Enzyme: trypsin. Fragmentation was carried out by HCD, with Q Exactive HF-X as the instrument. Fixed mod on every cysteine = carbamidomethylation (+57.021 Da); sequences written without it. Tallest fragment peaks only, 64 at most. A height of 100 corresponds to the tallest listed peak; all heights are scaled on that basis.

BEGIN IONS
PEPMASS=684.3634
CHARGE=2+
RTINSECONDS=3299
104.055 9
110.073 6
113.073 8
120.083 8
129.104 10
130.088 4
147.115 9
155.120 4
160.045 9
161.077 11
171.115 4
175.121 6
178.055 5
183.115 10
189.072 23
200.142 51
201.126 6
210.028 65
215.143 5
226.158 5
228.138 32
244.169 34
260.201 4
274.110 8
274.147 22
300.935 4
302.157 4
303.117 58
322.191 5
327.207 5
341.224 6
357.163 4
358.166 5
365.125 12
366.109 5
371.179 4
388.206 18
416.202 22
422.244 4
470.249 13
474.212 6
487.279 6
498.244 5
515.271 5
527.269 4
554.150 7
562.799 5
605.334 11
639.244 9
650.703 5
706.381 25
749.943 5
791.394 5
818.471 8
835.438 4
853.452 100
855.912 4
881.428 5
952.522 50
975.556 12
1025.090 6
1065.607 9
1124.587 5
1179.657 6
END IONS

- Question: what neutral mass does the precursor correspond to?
  1366.712 Da = 2 × (m/z − 1.00728).

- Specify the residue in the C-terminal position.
  The residue is arginine (R).

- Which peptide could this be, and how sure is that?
  GMNLVFTSELTR
Confidence in the match: 99%
Could also be: -

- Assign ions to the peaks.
  immonium M: 104.055
immonium F: 120.083
a2: 161.077
y1: 175.121
b2: 189.072
internal NL-CO: 200.142
internal LT: 215.143
internal NL: 228.138
b3: 303.117
internal NLV: 327.207
a4: 388.206
b4: 416.202
a5: 487.279
b5-NH3: 498.244
b5: 515.271
y5: 605.334
y6: 706.381
y7-H2O: 835.438
y7: 853.452
y8: 952.522
y9: 1065.607
y10: 1179.657

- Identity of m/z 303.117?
  The annotation at m/z 303.117 is b3, which stands for the first 3 residues (GMN), charge 1+.

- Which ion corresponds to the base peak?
  The peak at m/z 853.452 belongs to y7, i.e. the last 7 residues (FTSELTR), charge 1+.